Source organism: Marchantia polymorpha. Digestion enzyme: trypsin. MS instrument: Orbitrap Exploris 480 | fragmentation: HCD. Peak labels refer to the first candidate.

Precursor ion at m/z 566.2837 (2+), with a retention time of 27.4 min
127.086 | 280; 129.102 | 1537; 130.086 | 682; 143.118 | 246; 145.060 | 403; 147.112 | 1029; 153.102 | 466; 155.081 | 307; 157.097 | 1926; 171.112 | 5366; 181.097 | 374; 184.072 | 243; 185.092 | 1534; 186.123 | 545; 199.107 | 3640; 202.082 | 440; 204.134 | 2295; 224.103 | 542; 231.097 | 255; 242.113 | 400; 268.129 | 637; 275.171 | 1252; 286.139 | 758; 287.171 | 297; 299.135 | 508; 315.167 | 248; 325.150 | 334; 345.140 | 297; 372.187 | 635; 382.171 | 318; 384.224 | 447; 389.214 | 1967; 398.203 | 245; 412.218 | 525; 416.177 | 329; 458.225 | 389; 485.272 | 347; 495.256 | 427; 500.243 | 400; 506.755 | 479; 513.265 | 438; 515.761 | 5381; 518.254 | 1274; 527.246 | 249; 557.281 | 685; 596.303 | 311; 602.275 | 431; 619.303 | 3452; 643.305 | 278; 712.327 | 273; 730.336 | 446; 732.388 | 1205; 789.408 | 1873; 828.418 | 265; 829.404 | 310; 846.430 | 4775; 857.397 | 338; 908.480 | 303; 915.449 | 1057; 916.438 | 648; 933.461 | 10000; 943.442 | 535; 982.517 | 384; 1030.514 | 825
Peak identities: 129.102 [y1-18], 130.086 [y1-17], 145.060 [int. SG], 147.112 [y1], 157.097 [int. PS-28], 171.112 [a2], 181.097 [b2-18], 184.072 [int. SGG-18], 185.092 [int. PS], 186.123 [y2-18], 199.107 [b2], 202.082 [int. SGG], 204.134 [y2], 224.103 [int. PSG-18], 231.097 [int. TE], 242.113 [int. PSG], 268.129 [b3-18], 275.171 [y3], 286.139 [b3], 299.135 [int. PSGG], 315.167 [int. SGGL], 325.150 [b4-18], 345.140 [int. TEN], 372.187 [y4-17], 382.171 [b5-18], 389.214 [y4], 412.218 [int. PSGGL], 416.177 [int. TENA], 458.225 [y10-18^2], 485.272 [a6], 495.256 [b6-18], 500.243 [y5-18], 506.755 [y11-18^2], 513.265 [b6], 515.761 [y11^2], 518.254 [y5], 557.281 [p-18^2], 596.303 [b7-18], 602.275 [y6-17], 619.303 [y6], 732.388 [y7], 789.408 [y8], 828.418 [y9-18], 829.404 [y9-17], 846.430 [y9], 857.397 [b9], 915.449 [y10-18], 916.438 [y10-17], 933.461 [y10], 1030.514 [y11]
Top candidate: TPSGGLTENAGK
Assignment confidence: 0.99
PTMs: none; Molecular formula: C46H78N14O19; Calculated monoisotopic mass: 1130.5568 Da; Error: -3.5 ppm; Explained intensity: 93%; Backbone bonds with an ion: 11 of 11; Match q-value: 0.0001; From protein: protein disulfide-isomerase (AXG93_763s1270, A0A176WRD3); Protein positions: 258-269; Species: Marchantia polymorpha; Residues the ladder does not order: none